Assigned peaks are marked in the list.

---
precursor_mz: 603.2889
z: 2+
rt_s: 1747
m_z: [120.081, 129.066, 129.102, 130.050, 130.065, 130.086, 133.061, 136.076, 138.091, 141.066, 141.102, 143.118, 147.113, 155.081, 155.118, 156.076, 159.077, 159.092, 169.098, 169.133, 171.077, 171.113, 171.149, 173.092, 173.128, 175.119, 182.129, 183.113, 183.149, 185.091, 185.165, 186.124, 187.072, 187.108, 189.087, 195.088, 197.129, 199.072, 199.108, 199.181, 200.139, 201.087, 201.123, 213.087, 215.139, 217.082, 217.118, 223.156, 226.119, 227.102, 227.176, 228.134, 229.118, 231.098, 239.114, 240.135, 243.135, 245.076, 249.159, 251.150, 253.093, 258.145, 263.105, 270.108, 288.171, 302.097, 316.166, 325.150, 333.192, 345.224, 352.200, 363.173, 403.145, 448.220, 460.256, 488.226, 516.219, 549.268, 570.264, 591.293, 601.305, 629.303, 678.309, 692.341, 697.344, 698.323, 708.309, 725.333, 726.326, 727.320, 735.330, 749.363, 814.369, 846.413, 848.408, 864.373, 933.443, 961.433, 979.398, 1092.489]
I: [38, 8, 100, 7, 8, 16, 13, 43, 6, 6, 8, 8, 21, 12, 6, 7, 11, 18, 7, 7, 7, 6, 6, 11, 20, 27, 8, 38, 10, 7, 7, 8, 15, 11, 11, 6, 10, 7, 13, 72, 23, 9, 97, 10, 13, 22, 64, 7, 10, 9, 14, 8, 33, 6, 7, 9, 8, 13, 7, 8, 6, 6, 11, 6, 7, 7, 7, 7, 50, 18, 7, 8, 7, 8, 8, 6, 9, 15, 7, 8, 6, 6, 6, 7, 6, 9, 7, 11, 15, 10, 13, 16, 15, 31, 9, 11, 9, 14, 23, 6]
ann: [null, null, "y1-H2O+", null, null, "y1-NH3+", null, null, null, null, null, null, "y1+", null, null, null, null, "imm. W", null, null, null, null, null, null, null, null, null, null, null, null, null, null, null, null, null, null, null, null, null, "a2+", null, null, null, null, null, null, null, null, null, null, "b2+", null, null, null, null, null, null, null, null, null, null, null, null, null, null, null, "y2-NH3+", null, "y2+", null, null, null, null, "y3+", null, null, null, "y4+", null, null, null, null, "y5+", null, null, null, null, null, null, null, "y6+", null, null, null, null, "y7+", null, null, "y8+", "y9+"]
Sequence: LLDEGETDWK
Posterior probability: 0.99
Precursor error: +1.7 ppm
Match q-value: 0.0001
Peptide ends: one end was not made by the enzyme
Residues whose order the peaks leave open: none

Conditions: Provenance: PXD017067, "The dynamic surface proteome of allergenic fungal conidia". Enzyme used for proteolysis: trypsin. Instrument: Q Exactive.